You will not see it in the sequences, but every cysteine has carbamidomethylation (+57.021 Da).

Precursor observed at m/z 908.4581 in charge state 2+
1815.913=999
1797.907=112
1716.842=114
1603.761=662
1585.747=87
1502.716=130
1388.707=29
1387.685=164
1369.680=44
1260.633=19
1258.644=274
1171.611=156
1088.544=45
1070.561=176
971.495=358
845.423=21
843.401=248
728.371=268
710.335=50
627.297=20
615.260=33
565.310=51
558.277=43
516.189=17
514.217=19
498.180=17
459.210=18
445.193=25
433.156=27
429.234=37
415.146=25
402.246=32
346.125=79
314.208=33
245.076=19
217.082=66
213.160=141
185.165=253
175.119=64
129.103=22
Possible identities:
1) VITDESTVKDYYNIR (confidence 0.99)
Cleavages seen: 13 of 14
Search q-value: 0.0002
Neutral mass: 1814.902 Da
Peptide ends: one end was not made by the enzyme
Order not fixed by the main ion series: N13-I14
Annotation:
| m/z | ion |
|---|---|
| 1815.913 | precursor+ |
| 1603.761 | y13+ |
| 971.495 | y7+ |
| 1258.644 | y10+ |
| 728.371 | y5+ |
| 185.165 | a2+ |
| 843.401 | y6+ |
| 1070.561 | y8+ |
| 1387.685 | y11+ |
| 1171.611 | y9+ |
| 213.160 | b2+ |
| 1502.716 | y12+ |
| 1716.842 | y14+ |
| 1585.747 | y13-H2O+ |
| 346.125 | internal-TDE |
| 217.082 | internal-TD |
| 175.119 | y1+ |
| 565.310 | y4+ |
| 1088.544 | b10+ |
| 1369.680 | y11-H2O+ |
| 558.277 | b5+ |
| 429.234 | b4+ |
| 314.208 | b3+ |
| 402.246 | y3+ |
| 433.156 | internal-TDES |
| 845.423 | b8+ |
| 627.297 | b6-H2O+ |
| 245.076 | internal-DE |
| 459.210 | internal-ITDE |

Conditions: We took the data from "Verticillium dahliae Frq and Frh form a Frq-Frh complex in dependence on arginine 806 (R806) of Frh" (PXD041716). Source species: Verticillium dahliae JR2. The sample: strain: JR2; material: mycelium; medium: simulated xylem medium; time: 2 days; extract: GFP pull-down eluate. Protein digestion was performed with trypsin. The peptides were measured on Q Exactive HF. Fragment peaks have been charge-reduced to 1+ wherever their charge could be determined.